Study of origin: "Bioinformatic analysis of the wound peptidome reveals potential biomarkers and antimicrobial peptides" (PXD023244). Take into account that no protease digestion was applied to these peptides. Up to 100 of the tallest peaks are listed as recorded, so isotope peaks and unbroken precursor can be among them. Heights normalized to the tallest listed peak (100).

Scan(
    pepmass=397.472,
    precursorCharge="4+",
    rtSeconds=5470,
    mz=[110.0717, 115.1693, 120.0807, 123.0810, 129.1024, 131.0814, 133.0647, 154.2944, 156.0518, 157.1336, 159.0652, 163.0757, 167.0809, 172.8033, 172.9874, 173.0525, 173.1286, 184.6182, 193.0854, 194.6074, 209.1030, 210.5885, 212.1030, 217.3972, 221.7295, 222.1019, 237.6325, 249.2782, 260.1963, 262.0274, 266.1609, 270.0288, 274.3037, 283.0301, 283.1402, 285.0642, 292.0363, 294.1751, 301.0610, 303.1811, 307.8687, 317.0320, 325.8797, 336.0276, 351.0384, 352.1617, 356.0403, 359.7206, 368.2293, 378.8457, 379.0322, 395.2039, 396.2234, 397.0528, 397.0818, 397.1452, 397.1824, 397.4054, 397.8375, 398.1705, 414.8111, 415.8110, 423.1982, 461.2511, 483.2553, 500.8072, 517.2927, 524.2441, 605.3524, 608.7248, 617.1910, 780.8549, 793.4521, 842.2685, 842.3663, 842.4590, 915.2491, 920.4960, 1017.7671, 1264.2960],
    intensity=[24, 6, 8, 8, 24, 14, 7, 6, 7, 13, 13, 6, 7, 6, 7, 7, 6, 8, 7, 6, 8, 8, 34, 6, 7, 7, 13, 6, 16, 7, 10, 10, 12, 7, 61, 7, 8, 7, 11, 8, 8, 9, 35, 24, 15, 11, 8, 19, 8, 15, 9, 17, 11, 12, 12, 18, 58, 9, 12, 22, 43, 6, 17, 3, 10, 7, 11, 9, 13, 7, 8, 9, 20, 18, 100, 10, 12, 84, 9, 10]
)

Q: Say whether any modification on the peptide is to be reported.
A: No reportable modification.

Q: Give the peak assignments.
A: y2 +KL 260.1963, y5 +HAH 605.3524, y5++ 303.1811, y6++ +L 359.7206, y8 +SD 920.4960, y9++ +L 517.2927, b2 +PN 212.1030, b3 +A 283.1402, b5 +LS 483.2553, immonium H 110.0717

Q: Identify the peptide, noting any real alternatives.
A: PNALSALSDLHAHKL
How sure: 0.99

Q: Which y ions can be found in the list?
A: y2, y5, y6, y8 and y9.